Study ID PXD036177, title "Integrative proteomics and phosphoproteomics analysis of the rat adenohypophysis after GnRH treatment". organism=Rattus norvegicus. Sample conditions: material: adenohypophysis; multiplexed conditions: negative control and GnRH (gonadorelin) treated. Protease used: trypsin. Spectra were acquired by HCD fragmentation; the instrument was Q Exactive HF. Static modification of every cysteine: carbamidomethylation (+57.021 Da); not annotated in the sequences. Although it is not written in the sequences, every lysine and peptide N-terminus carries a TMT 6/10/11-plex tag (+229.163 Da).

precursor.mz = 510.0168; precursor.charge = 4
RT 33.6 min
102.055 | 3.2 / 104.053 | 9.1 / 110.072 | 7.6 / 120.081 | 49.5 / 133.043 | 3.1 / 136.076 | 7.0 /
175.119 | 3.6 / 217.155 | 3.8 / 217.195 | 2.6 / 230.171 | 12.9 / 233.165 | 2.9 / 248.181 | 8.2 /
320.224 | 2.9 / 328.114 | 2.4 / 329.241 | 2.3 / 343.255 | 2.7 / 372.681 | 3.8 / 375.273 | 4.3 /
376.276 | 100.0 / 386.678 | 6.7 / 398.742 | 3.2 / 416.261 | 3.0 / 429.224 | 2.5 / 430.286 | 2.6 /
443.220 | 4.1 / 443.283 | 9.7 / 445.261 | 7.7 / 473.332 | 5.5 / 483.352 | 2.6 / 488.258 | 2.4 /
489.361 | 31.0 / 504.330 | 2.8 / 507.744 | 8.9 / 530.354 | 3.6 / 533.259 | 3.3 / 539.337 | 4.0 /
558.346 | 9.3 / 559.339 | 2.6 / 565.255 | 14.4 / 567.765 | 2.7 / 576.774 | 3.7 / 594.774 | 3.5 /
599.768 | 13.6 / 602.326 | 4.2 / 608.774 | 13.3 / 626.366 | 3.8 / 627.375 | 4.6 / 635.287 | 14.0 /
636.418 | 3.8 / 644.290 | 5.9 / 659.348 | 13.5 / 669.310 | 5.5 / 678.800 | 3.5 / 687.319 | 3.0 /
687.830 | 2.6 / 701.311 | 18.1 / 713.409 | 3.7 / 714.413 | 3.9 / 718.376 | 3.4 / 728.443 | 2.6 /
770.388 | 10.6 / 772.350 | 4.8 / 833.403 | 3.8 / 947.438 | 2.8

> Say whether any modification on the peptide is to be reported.
Yes, the peptide carries oxidation on M3.

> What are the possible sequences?
EEM(+15.99)HLEDSANFIK
Certainty: 0.99
Not ruled out: nothing close

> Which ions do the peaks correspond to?
102.06: imm. E, 104.05: imm. M, 110.07: imm. H, 120.08: imm. F, 230.17: intact tag, 376.28: y1, 386.68: b4²⁺, 443.22: b5²⁺, 488.26: b2, 489.36: y2, 507.74: b6²⁺, 565.26: b7²⁺, 599.77: b8-H2O²⁺, 608.77: b8²⁺, 635.29: b3, 644.29: b9²⁺, 701.31: b10²⁺, 772.35: b4
Further peaks fit a co-eluting peptide: VNPDDVGGEALGR/3 at m/z 509.94, with 175.12: y1, 416.26: y4, 443.28: b2, 602.33: y6, 659.35: y7, 770.39: b5